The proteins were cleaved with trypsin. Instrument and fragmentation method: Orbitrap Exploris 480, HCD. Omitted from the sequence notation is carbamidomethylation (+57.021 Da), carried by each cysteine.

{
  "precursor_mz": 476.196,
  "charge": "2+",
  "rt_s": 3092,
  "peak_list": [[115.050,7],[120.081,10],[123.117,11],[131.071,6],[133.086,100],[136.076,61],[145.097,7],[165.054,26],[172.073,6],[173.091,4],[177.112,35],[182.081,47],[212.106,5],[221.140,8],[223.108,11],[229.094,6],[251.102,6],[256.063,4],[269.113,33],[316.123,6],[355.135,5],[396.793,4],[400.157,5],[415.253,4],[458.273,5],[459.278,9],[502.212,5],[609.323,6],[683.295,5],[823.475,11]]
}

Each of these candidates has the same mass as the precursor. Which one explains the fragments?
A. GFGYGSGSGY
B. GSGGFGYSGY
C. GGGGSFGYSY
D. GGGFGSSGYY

Answer: C

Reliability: 99%
Peak annotations:
182.08	y1
269.11	y2
115.05	b2
172.07	b3
229.09	b4
316.12	b5
251.10	y2-H2O
502.21	b7-H2O
120.08	imm(F)
136.08	imm(Y)